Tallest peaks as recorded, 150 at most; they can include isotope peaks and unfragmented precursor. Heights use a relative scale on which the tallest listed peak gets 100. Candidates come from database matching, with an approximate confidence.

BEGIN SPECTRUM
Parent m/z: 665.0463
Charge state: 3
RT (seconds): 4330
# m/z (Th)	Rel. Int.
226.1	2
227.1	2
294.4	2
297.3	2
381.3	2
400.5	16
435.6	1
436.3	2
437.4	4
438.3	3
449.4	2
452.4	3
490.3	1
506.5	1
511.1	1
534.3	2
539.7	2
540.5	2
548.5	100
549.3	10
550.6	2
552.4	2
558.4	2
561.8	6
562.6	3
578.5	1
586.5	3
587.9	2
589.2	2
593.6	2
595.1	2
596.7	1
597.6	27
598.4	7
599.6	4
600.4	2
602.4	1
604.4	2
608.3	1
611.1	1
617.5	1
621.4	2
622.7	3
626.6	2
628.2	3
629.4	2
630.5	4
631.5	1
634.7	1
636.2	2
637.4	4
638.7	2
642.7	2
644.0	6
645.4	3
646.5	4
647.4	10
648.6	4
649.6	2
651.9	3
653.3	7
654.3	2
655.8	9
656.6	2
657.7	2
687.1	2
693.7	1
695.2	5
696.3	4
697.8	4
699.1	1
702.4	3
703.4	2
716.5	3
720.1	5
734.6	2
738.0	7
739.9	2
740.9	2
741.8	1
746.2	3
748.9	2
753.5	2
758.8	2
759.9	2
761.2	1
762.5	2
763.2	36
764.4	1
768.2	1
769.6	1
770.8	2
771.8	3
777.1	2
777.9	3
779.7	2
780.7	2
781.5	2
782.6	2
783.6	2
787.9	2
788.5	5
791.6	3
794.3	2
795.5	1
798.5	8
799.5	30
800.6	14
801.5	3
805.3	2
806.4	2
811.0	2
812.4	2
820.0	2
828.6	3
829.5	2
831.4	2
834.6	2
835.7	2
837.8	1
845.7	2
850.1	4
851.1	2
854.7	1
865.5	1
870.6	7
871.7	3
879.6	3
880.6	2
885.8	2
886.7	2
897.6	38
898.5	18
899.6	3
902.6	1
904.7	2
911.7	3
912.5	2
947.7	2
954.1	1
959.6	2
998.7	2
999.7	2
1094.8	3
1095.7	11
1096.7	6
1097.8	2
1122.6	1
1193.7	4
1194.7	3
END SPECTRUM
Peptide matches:
  APPSVFAQVPQAPPVLVFK at M+1 (confidence 0.80)
Precursor neutral mass: 1992.117 Da (M+1 peak)
Ions assigned: 799.5 is y7, 400.5 is y7²⁺, 870.6 is y8, 1095.7 is y10, 548.5 is y10²⁺, 452.4 is b5, 798.5 is b8, 897.6 is b9, 1193.7 is b12, 597.6 is b12²⁺, 871.7 is y8+i, 898.5 is b9+i, 1096.7 is y10+i

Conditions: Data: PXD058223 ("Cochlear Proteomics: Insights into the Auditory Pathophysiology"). Origin (species): Mus musculus. Sample conditions: strain: BALB/c; material: cochlea. The peptides come from proteins digested with trypsin. The measurements used LTQ Orbitrap Velos as the mass spectrometer and CID for fragmentation. Fragments were measured at unit resolution, so match them within 0.5 m/z.